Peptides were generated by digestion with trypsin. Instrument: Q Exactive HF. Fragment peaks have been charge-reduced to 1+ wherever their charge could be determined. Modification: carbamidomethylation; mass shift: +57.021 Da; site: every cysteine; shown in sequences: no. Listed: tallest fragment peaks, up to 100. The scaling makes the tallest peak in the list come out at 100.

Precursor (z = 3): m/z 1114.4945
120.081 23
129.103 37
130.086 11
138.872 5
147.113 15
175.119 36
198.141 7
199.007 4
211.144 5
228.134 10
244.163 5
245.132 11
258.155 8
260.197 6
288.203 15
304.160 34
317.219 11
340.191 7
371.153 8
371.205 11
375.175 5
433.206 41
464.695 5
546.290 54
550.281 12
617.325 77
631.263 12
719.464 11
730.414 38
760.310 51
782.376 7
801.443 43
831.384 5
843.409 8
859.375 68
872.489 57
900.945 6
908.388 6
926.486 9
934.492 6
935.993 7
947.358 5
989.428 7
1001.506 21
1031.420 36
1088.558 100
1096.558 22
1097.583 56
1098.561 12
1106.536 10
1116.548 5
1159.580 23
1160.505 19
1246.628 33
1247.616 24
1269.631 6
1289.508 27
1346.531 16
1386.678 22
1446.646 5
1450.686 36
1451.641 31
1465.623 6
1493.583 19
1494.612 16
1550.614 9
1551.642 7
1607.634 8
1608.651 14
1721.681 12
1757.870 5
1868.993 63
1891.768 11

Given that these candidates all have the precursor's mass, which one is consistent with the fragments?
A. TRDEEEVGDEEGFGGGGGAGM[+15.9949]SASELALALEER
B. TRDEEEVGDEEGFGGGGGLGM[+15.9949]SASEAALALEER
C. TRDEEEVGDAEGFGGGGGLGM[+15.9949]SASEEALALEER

Answer: B, TRDEEEVGDEEGFGGGGGLGM[+15.9949]SASEAALALEER. For the b and y ions, the match counts are 19 for A, 26 for B and 13 for C.

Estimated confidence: 99%
Annotation:
imm. F: 120.081
y1: 175.119
int GGL: 228.134
b2: 258.155
y2: 304.160
y3: 433.206
y4: 546.290
y5: 617.325
b5: 631.263
y6: 730.414
b6: 760.310
y15^2: 782.376
y7: 801.443
a7: 831.384
b7: 859.375
y8: 872.489
y9: 1001.506
b9: 1031.420
y10: 1088.558
y11: 1159.580
y12: 1246.628
b11: 1289.508
b12: 1346.531
y14-CH4SO: 1386.678
b30-NH3^2: 1446.646
y14: 1450.686
b13: 1493.583
b14: 1550.614
b15: 1607.634
b17: 1721.681
b19: 1891.768